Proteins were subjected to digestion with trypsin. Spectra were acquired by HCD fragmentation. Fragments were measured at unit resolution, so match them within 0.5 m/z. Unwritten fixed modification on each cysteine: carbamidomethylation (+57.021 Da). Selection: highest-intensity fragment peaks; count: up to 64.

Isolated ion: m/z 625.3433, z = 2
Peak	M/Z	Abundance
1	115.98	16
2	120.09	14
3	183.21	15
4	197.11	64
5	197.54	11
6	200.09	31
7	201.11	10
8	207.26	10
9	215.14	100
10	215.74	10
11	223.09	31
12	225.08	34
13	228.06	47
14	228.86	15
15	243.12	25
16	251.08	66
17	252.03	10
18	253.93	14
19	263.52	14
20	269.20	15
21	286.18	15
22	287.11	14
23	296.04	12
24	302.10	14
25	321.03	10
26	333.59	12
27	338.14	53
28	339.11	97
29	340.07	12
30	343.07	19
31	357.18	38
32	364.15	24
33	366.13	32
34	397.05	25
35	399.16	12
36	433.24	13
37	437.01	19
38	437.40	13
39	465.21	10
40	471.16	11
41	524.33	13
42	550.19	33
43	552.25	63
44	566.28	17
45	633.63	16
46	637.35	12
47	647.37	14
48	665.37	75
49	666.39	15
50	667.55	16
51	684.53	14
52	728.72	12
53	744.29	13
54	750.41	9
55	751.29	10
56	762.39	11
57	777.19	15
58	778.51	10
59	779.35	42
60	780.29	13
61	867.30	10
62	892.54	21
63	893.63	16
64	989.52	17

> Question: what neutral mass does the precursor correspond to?
M = (m/z − 1.00728) × 2 = 1248.672 Da.

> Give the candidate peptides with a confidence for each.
{"ELNLDVSIHLP": "near certain"}

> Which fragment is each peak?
{"115.98": "y1", "366.13": "y3", "566.28": "y5", "665.37": "y6", "243.12": "b2", "357.18": "b3", "647.37": "y6-H2O", "762.39": "y7-H2O", "989.52": "y9-H2O", "225.08": "b2-H2O", "339.11": "b3-H2O", "215.14": "a2", "666.39": "y6 iso1"}

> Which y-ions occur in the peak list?
y1, y3, y5 and y6.

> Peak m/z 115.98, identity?
m/z 115.98 is labelled y1, which refers to the last residue (P), charge 1+.

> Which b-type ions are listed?
b2 and b3.

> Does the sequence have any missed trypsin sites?
The peptide contains none.